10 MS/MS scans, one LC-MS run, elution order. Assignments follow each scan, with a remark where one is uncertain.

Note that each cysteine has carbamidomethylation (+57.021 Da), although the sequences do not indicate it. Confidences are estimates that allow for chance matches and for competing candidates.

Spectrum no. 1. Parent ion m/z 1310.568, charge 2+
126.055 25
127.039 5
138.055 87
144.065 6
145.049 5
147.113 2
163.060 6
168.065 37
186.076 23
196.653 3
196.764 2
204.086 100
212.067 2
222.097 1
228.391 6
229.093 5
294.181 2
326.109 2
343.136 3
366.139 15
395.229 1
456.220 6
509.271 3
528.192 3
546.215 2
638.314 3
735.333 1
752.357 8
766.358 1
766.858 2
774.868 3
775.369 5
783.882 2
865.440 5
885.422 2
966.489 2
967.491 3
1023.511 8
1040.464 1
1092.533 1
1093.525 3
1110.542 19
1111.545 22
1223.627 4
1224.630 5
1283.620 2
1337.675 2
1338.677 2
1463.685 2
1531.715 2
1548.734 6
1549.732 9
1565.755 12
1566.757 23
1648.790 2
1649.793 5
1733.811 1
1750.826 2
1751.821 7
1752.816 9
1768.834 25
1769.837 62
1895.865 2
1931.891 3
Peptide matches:
1. NNN[Glycan:HexNAc2Hex4]ISGTLNENTFK - 90%
Modifications: an N-glycan of composition HexNAc2Hex4 on N3
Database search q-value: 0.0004
Protein: SFRICE_040026 (SFRICE_040026, A0A2H1WNK9)
Protein positions: 350-363
Peak assignments: 204.086: ox HexNAc | 138.055: ox HexNAc fragment | 168.065: ox HexNAc-2H2O | 1768.834: Y1 | 1566.757: Y0+i | 186.076: ox HexNAc-H2O | 1111.545: y10+i | 1110.542: y10 | 366.139: ox HexHexNAc | 1565.755: Y0 | 1023.511: y9 | 752.357: y6 | 144.065: ox HexNAc fragment | 456.220: b4 | 865.440: y7 | 229.093: b2 | 1224.630: y11+i | 1223.627: y11 | 509.271: y4 | 638.314: y5 | 1093.525: y10-NH3 | 528.192: ox Hex2HexNAc | 343.136: b3 | 967.491: y8+i | 966.489: y8 | 326.109: b3-NH3 | 147.113: y1 | 1338.677: y12+i | 294.181: y2 | 212.067: b2-NH3 | 1337.675: y12 | 395.229: y3 | 1092.533: y10-H2O | 735.333: y6-NH3 | 1040.464: b10-NH3

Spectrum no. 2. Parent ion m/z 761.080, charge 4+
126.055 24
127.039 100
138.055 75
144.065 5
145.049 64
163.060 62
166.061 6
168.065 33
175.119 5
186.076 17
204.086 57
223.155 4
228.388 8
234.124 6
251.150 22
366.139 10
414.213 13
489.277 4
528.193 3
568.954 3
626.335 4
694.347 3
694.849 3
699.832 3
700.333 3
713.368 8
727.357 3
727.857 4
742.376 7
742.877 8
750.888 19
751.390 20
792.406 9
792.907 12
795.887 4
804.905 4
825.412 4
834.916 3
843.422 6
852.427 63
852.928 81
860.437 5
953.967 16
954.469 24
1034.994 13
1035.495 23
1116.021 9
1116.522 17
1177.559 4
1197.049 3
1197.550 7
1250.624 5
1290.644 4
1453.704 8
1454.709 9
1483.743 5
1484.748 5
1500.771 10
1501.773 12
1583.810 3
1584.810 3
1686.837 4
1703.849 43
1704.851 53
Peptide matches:
1. LHYLN[Glycan:HexNAc2Hex7]FSHNSIR - 90%
Modifications: an N-glycan of composition HexNAc2Hex7 on N5
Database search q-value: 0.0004
Peak assignments: 852.928: Y1(2+)+i | 138.055: ox HexNAc fragment | 852.427: Y1(2+) | 204.086: ox HexNAc | 1704.851: Y1+i | 1703.849: Y1 | 168.065: ox HexNAc-2H2O | 954.469: Y2(2+)+i | 1035.495: Y3(2+)+i | 251.150: b2 | 751.390: Y0(2+)+i | 750.888: Y0(2+) | 186.076: ox HexNAc-H2O | 1116.522: Y4(2+)+i | 953.967: Y2(2+) | 414.213: b3 | 1034.994: Y3(2+) | 1501.773: Y0+i | 1500.771: Y0 | 366.139: ox HexHexNAc | 1116.021: Y4(2+) | 713.368: y6 | 1197.550: Y5(2+)+i | 860.437: y7 | 1250.624: y10 | 144.065: ox HexNAc fragment | 175.119: y1 | 626.335: y5 | 489.277: y4 | 223.155: a2 | 528.193: ox Hex2HexNAc | 694.849: y11(2+)+i | 694.347: y11(2+) | 1197.049: Y5(2+)

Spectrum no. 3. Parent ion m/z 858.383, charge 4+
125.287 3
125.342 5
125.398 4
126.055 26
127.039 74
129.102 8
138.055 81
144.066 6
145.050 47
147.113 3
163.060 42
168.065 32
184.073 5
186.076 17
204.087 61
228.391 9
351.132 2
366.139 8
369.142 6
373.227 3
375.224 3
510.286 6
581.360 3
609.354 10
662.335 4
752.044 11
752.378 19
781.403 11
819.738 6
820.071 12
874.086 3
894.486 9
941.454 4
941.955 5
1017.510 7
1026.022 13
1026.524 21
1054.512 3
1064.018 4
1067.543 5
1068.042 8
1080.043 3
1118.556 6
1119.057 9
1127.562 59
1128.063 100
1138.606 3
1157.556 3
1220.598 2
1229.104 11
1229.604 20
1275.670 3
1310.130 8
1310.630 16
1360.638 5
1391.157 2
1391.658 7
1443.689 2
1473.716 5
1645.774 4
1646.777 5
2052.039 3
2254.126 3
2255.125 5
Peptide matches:
1. KMIHVGDLPFHN[Glycan:HexNAc2Hex6]GTEVEK selected as M+1 - 90%
Modifications: an N-glycan of composition HexNAc2Hex6 on N12
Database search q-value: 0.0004
Peak assignments: 1128.063: Y1(2+)+i | 138.055: ox HexNAc fragment | 204.087: ox HexNAc | 1127.562: Y1(2+) | 168.065: ox HexNAc-2H2O | 1026.524: Y0(2+)+i | 1229.604: Y2(2+)+i | 752.378: Y1(3+)+i | 186.076: ox HexNAc-H2O | 1310.630: Y3(2+)+i | 1026.022: Y0(2+) | 820.071: Y2(3+)+i | 752.044: Y1(3+) | 781.403: b7 | 1229.104: Y2(2+) | 609.354: b5 | 894.486: b8 | 366.139: ox HexHexNAc | 1310.130: Y3(2+) | 129.102: y1-H2O | 1391.658: Y4(2+)+i | 510.286: b4 | 819.738: Y2(3+) | 144.066: ox HexNAc fragment | 2255.125: Y1+i | 662.335: y6 | 147.113: y1 | 2254.126: Y1 | 1157.556: y10 | 373.227: b3 | 1138.606: b10 | 375.224: y3 | 1275.670: b11 | 581.360: a5 | 1391.157: Y4(2+)

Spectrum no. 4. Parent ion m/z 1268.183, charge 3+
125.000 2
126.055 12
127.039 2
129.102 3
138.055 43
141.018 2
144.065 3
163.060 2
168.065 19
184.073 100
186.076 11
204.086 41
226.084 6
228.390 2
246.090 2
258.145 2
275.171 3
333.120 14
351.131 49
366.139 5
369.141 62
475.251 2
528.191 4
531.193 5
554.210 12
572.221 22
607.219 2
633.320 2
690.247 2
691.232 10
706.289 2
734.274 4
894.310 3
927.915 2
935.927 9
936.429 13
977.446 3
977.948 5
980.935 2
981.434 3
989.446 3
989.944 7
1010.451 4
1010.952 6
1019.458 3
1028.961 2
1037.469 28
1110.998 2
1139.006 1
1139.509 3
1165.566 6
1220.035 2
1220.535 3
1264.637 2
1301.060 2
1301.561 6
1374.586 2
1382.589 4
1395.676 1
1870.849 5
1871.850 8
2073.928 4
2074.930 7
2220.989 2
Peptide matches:
1. NMTEMVKPCFSAAEQK, glycosylated (about 1931 Da of glycan, composition uncertain), taking the precursor as the M+1 isotope peak - 90%
Peak assignments: 138.055: ox HexNAc fragment | 204.086: ox HexNAc | 1037.469: y9 | 168.065: ox HexNAc-2H2O | 936.429: Y0(2+)+i | 186.076: ox HexNAc-H2O | 935.927: Y0(2+) | 1871.850: Y0+i | 2074.930: Y1+i | 1301.561: Y4(2+)+i | 1165.566: y10 | 366.139: ox HexHexNAc | 1870.849: Y0 | 2073.928: Y1 | 528.191: ox Hex2HexNAc | 1220.535: b10-H2O | 1139.509: Y2(2+)+i | 1019.458: y9-H2O | 129.102: y1-H2O | 144.065: ox HexNAc fragment | 275.171: y2 | 706.289: b6 | 607.219: b5 | 1301.060: Y4(2+) | 258.145: y2-NH3 | 1264.637: y11 | 1220.035: Y3(2+) | 633.320: y6 | 246.090: b2 | 475.251: y4 | 1139.006: Y2(2+) | 1395.676: y12

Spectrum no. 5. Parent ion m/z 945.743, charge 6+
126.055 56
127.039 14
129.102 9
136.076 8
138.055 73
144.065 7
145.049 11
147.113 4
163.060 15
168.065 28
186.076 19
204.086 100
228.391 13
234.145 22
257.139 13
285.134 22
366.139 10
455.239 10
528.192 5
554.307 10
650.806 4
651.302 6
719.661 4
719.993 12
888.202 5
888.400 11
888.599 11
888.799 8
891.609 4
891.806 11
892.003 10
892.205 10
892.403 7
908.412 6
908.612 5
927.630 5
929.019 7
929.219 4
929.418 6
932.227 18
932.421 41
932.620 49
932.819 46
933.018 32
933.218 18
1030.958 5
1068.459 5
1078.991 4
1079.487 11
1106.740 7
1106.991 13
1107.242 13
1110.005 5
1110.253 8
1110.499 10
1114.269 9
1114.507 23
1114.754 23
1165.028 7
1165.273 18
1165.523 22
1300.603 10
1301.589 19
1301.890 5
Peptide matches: unidentified

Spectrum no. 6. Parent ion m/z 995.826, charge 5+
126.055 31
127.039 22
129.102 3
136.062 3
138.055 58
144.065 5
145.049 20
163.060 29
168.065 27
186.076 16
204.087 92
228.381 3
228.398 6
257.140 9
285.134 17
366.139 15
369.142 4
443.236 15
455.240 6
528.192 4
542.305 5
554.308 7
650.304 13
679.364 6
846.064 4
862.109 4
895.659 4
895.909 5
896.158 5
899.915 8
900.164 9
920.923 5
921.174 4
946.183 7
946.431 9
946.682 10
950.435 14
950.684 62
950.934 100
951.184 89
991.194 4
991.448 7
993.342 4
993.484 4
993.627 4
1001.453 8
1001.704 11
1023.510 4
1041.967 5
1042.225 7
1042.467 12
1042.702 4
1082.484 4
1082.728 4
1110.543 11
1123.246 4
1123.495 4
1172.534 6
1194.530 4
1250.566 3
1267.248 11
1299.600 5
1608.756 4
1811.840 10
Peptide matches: not identified

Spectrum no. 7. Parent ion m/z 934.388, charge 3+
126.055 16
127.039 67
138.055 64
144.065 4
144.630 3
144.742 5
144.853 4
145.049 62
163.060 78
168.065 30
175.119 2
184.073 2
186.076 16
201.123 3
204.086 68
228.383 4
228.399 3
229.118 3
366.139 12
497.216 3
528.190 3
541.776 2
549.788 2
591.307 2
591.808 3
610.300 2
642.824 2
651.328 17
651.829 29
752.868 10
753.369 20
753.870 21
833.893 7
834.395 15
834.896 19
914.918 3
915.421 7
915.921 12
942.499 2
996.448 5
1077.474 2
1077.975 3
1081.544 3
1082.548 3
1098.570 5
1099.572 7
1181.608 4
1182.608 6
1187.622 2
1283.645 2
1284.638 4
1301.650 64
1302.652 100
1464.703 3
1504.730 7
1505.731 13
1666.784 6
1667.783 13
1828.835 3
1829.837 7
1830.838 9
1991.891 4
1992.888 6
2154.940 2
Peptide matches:
1. DLMHLN[Glycan:HexNAc2Hex8]LSR - 90%
Modifications: an N-glycan of composition HexNAc2Hex8 on N6
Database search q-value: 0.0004
Peak assignments: 1302.652: Y1+i | 204.086: ox HexNAc | 1301.650: Y1 | 138.055: ox HexNAc fragment | 168.065: ox HexNAc-2H2O | 651.328: Y1(2+) | 186.076: ox HexNAc-H2O | 366.139: ox HexHexNAc | 752.868: Y2(2+) | 1099.572: Y0+i | 833.893: Y3(2+) | 1504.730: Y2 | 1666.784: Y3 | 1098.570: Y0 | 144.065: ox HexNAc fragment | 528.190: ox Hex2HexNAc | 914.918: Y4(2+) | 497.216: b4 | 1828.835: Y4 | 201.123: a2 | 229.118: b2 | 610.300: b5 | 175.119: y1 | 549.788: Y0(2+)

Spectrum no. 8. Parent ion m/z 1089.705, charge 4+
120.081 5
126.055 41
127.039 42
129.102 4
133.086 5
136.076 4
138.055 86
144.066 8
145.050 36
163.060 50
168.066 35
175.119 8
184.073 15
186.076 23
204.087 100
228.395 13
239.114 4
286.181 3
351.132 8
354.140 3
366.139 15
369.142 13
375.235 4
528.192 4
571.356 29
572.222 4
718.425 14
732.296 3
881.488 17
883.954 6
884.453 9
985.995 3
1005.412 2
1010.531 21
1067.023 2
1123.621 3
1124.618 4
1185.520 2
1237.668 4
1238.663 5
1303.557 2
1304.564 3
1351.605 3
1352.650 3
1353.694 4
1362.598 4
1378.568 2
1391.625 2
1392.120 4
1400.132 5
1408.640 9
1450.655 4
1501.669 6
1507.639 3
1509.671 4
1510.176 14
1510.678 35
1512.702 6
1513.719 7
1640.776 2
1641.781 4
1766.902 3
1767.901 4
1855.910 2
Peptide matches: unknown

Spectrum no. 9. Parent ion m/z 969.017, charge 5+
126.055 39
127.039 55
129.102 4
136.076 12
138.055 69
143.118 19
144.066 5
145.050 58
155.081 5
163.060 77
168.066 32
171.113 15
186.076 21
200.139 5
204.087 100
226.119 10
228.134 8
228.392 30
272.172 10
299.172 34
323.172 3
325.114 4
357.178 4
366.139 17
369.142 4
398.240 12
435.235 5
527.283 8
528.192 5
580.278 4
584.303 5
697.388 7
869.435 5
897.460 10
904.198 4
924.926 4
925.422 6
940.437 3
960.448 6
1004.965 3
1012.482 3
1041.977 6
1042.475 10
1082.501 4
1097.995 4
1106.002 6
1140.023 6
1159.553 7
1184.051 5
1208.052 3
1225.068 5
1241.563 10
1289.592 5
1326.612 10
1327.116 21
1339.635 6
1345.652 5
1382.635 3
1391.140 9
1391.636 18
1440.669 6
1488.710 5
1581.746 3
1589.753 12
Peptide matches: unidentified

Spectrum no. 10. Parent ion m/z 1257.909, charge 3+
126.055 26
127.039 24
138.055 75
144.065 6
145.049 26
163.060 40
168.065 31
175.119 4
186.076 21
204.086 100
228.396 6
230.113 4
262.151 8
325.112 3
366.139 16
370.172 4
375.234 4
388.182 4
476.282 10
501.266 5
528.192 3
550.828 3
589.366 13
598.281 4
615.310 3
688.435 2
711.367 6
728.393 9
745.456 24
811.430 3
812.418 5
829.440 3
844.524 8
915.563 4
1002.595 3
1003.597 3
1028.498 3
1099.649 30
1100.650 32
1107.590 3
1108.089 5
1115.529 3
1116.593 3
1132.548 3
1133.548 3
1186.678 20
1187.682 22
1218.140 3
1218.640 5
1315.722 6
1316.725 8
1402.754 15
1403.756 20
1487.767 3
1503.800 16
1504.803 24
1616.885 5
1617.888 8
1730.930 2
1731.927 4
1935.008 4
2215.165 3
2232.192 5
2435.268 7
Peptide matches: unidentified

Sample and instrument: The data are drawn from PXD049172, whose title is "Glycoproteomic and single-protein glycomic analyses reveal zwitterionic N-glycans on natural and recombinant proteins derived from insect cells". The study's record names Spodoptera frugiperda and Trichoplusia ni. Conditions of this sample: strain: Sf9; material: whole cell lysate; medium: IPL-41 medium without additives; time: 4 days; extract: tryptic glycopeptides, IP-HILIC enriched; fraction: IP-HILIC fraction 35. Enzymatic digestion was performed using trypsin. The spectra were recorded on Orbitrap Exploris 480.